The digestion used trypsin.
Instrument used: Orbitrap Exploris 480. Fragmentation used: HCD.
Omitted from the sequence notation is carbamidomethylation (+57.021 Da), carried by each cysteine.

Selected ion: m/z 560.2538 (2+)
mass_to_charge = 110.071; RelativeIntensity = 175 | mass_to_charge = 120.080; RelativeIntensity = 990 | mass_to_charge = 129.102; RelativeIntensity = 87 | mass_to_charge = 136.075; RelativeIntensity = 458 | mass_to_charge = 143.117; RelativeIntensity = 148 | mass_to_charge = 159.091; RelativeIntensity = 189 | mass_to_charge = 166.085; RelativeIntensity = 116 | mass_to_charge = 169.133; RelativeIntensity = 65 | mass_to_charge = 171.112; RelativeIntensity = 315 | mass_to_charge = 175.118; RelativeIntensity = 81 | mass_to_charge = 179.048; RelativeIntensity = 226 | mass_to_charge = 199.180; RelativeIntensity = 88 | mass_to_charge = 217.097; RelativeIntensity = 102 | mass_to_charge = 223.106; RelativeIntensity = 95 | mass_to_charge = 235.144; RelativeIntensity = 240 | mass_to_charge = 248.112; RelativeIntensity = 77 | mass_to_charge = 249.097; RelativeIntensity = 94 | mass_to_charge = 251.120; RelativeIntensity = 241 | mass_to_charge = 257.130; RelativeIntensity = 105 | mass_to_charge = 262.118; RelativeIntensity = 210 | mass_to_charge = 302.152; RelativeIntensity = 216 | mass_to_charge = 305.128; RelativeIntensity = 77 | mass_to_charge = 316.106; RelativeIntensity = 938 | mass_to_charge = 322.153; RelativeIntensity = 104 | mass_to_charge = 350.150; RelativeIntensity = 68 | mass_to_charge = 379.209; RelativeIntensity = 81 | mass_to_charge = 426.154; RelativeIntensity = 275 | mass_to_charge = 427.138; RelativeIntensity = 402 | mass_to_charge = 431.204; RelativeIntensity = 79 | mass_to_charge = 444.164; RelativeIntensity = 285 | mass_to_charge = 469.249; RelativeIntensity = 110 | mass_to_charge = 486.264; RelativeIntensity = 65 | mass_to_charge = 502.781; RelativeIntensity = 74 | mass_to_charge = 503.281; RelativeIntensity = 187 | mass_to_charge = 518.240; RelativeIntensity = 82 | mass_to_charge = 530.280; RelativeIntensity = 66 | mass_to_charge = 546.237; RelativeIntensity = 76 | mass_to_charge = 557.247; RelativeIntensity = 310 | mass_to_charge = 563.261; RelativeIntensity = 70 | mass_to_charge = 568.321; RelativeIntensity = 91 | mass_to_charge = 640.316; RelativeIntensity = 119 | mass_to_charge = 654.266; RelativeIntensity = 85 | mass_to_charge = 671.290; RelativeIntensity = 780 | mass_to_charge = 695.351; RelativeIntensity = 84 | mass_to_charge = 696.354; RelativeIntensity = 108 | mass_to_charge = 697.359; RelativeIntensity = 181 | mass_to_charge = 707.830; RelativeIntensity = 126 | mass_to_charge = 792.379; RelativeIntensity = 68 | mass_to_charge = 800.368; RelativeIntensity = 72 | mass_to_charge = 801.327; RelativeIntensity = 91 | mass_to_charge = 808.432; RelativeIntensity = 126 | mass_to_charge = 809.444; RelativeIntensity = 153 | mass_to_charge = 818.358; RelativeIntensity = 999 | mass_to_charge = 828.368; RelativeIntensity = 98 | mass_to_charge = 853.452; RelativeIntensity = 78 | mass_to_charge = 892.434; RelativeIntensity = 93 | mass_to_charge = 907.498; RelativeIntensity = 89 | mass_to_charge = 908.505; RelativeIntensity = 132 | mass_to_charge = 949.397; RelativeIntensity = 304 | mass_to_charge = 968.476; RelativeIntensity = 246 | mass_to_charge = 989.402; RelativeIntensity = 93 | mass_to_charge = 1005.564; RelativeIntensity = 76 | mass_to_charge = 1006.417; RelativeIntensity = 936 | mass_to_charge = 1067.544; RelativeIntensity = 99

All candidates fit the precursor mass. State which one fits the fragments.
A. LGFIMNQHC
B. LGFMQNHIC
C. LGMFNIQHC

The answer is C, LGMFNIQHC.

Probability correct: 99%
Ions assigned: 818.358 y6 | 120.080 immonium F | 316.106 y2 | 1006.417 y8 | 671.290 y5 | 427.138 y3-NH3 | 171.112 b2 | 557.247 y4 | 949.397 y7 | 444.164 y3 | 426.154 y3-H2O | 179.048 y1 | 302.152 b3 | 262.118 int(FN) | 110.071 immonium H | 143.117 a2 | 801.327 y6-NH3 | 654.266 y5-NH3 | 379.209 int(IQH) | 546.237 b5-NH3 | 563.261 b5